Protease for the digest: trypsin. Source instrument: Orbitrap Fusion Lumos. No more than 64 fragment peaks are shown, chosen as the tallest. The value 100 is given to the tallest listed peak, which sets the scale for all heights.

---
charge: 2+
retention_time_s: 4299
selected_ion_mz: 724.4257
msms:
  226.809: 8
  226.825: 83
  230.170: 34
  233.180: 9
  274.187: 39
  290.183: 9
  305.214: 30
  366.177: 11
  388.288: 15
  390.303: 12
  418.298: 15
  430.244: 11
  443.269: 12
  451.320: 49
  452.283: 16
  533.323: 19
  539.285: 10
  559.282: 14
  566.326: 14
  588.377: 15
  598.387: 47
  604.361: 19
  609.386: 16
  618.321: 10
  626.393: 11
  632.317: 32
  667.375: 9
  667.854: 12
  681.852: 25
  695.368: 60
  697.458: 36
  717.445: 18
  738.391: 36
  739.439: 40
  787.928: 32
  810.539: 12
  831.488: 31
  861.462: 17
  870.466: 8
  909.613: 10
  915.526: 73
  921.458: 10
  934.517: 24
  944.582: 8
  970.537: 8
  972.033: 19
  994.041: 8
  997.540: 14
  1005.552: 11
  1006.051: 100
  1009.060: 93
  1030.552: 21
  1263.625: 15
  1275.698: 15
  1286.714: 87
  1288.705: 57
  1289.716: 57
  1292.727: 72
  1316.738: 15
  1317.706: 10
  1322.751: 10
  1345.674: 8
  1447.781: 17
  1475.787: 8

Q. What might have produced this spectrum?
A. (+304.21)-IDAINITEVR - 0.99

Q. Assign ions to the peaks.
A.
274.187 → y2
305.214 → whole tag
390.303 → a1
418.298 → b1
533.323 → b2
604.361 → b3
717.445 → b4
831.488 → b5
915.526 → y8
1030.552 → y9
Looks chimeric with: (+304.21)-FNEPERGEVIVFK(+304.21), 3+, precursor 724.75. Ions: y1 451.320, b2 566.326, y2 598.387, b3 695.368, y3 697.458, y4 810.539, y5 909.613, b5 921.458, b8 1263.625, b10 1475.787